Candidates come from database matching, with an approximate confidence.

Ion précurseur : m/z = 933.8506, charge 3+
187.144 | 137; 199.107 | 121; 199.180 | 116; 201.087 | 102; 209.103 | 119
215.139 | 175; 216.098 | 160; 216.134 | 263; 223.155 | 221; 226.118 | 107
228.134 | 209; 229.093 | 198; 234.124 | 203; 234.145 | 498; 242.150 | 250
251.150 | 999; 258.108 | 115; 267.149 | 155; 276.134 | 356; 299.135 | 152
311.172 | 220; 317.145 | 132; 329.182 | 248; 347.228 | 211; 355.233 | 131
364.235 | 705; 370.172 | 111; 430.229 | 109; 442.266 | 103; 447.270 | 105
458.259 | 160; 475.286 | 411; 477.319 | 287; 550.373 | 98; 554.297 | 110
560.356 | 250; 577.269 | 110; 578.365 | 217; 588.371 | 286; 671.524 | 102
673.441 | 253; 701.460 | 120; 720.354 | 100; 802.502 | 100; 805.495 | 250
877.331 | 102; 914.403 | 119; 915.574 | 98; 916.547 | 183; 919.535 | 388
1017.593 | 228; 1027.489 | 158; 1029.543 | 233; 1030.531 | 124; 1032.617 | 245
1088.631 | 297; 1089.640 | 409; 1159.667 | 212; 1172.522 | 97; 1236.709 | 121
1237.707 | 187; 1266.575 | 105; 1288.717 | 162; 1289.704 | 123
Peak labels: 234.145 -> y2, 347.228 -> y3, 475.286 -> y4, 588.371 -> y5, 701.460 -> y6, 802.502 -> y7, 916.547 -> y8, 1017.593 -> y9, 1088.631 -> y10, 1159.667 -> y11, 1288.717 -> y12, 251.150 -> b2, 364.235 -> b3, 477.319 -> b4, 578.365 -> b5, 805.495 -> b7, 919.535 -> b8, 1032.617 -> b9, 1089.640 -> b10, 1236.709 -> b11, 216.134 -> y2-H2O, 458.259 -> y4-NH3, 560.356 -> b5-H2O, 673.441 -> b6-H2O, 223.155 -> a2, 550.373 -> a5, 187.144 -> int(IT-CO), 201.087 -> int(EA), 215.139 -> int(IT), 216.098 -> int(TN), 228.134 -> int(IN), 229.093 -> int(NN), 242.150 -> int(IQ), 258.108 -> int(QE), 276.134 -> int(FQ), 299.135 -> int(TNT-H2O), 311.172 -> int(TIN-H2O), 317.145 -> int(TNT), 329.182 -> int(TIN), 355.233 -> int(IIQ), 430.229 -> int(TNTI), 442.266 -> int(ITIN)
Likeliest peptide: LHIITINNIGFFQEAATNTIIQISK [near certain, 99%]
Calculated monoisotopic mass: 2798.5331 Da
Mass error: -1.1 ppm
Explained intensity: 79%
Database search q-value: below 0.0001
Protein: Uncharacterized protein (CT0213, Q8KFV7)
Location: 43-67
Precursor neutral mass: 2798.530 Da
Order not fixed by the main ion series: L1-H2, I6-N7, F12-Q13, S24-K25

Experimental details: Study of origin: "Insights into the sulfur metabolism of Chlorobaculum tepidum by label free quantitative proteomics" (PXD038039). Sampled organism(s): Chlorobaculum tepidum TLS. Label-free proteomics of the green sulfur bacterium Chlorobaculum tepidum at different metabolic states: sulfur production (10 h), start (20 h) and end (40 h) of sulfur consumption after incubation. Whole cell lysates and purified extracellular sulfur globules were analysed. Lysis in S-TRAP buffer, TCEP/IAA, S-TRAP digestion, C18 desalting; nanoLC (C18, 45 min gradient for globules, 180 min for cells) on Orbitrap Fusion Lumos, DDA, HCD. Conditions of this sample: material: whole cell lysate; time: 20 hours post incubation. The digesting enzyme was trypsin. Acquired with HCD fragmentation.